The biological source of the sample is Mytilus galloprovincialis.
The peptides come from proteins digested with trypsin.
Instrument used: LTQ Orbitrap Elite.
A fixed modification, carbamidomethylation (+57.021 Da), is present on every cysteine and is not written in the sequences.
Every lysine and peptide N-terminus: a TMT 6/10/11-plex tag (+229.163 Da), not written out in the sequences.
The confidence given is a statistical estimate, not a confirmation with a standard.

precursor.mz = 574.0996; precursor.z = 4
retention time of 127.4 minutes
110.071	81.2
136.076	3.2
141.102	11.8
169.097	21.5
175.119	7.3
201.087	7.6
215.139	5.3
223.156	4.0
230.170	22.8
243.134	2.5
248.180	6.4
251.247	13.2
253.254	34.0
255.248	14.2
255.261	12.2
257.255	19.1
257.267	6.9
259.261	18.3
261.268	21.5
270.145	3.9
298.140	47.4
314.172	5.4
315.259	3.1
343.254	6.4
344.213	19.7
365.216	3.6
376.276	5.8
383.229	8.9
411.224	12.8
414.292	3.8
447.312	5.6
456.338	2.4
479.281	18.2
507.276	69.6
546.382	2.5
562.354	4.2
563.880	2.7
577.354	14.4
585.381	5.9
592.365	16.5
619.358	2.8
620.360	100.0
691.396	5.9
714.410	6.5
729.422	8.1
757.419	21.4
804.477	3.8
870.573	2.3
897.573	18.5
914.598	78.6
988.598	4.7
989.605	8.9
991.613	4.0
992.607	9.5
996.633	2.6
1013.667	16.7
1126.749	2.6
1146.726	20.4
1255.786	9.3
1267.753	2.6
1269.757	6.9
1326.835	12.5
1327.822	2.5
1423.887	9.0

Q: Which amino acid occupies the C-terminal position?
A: It is arginine (R).

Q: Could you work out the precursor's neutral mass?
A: The calculation (m/z − 1.00728) × 4 returns 2292.369 Da.

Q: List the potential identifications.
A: NYLHLPAEIVPATLKR (99%)

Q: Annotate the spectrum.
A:
110.071: imm(H)
136.076: imm(Y)
141.102: int. PA-CO
169.097: int. PA
175.119: y1
201.087: int. AE
215.139: int. TL
230.170: tag ion
243.134: int. EI
270.145: int. PAT
298.140: int. PAE
314.172: int. AEI
344.213: b1
383.229: int. PATL
411.224: int. LPAE
479.281: a2
507.276: b2
563.880: y8 2+
592.365: a3
620.360: b3
729.422: a4
757.419: b4
897.573: y6-NH3
914.598: y6
996.633: y7-NH3
1013.667: y7
1126.749: y8
1255.786: y9
1326.835: y10
1423.887: y11